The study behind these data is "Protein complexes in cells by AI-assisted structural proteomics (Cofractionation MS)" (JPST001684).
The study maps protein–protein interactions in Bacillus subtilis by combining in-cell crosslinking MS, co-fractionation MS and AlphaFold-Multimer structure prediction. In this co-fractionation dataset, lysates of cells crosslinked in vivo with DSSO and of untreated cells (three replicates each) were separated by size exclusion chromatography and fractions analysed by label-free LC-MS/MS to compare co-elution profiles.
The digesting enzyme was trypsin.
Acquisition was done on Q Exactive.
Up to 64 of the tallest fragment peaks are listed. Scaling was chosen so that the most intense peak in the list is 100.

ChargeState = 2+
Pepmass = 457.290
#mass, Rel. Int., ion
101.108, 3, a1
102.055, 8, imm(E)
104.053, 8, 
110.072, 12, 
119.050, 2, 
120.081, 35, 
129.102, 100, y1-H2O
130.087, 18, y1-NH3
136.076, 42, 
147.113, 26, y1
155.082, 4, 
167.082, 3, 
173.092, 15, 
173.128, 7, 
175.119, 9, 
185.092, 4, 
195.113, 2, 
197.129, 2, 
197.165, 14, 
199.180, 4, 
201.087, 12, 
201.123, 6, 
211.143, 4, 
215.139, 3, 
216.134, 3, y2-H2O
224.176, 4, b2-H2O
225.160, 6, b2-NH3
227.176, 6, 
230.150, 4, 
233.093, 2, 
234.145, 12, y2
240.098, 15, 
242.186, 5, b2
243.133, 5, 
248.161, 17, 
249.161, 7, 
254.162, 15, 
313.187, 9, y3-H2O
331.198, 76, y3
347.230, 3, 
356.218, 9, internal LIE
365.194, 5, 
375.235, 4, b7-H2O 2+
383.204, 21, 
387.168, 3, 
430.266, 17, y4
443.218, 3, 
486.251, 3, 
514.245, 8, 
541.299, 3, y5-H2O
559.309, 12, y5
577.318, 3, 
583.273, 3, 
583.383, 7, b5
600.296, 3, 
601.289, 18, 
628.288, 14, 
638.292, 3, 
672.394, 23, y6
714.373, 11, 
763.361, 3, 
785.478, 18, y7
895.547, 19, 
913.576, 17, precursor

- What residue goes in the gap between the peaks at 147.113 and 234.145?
  They sit 87.032 apart, and that matches serine (S) (residue mass 87.032).

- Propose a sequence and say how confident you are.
  KLIEVPSK
Certainty: 99%
Other possibilities: none found

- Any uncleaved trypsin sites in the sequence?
  Number missed: 1, directly after K1.

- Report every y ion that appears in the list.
  y1, y2, y3, y4, y5, y6 and y7.

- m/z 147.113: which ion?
  m/z 147.113 = y1; the last residue (K), charge 1+.